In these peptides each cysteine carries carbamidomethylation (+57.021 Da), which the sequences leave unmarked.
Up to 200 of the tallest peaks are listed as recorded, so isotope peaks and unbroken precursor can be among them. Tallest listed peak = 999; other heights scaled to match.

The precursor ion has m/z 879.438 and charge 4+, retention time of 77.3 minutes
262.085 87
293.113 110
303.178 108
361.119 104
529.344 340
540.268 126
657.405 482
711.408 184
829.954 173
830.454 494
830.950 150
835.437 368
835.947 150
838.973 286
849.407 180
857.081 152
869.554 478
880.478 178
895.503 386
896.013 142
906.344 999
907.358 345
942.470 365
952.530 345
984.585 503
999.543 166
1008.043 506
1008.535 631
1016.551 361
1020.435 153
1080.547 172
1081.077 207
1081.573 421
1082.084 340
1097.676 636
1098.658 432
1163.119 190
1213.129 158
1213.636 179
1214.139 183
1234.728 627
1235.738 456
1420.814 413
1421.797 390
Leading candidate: LSTCEAEDIATYEQNLQQWHLDLVQLIQR
Confidence: very high
Elemental formula: C153H240N42O51S
Share of listed intensity explained: 67%
Backbone bonds with an ion: 15 of 28
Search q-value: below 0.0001
Source protein: Small ribosomal subunit protein mS27 (MRPS27, Q92552)
Protein positions: 364-392
Measured neutral mass: 3513.723 Da
Assignments: 262.085 (TC internal) | 293.113 (YE internal) | 303.178 (y2) | 361.119 (CEA internal) | 529.344 (y4) | 657.405 (y5) | 829.954 (y13-H2O(2+)) | 830.454 (y13-NH3(2+)) | 830.950 (y13-NH3(2+)+i) | 838.973 (y13(2+)) | 869.554 (y7) | 895.503 (y14(2+)) | 896.013 (y14(2+)+i) | 906.344 (b8) | 952.530 (y15(2+)) | 984.585 (y8) | 1008.043 (y16-NH3(2+)) | 1016.551 (y16(2+)) | 1081.077 (y17(2+)) | 1081.573 (y17(2+)+i) | 1097.676 (y9) | 1213.129 (y19(2+)) | 1213.636 (y19(2+)+i) | 1214.139 (y19(2+)+2i) | 1234.728 (y10) | 1235.738 (y10+i) | 1420.814 (y11)

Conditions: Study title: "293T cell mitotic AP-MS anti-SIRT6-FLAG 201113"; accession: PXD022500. Source species: Homo sapiens. Experimental condition: strain: HEK293T; material: cells; treatment: paclitaxel (mitotic arrest); time: mitosis; medium: DMEM with 10% fetal bovine serum; extract: anti-FLAG immunoprecipitation, in-gel digest. The digestion used trypsin. The peptide ions were fragmented by HCD; the mass spectrometer was Q Exactive HF.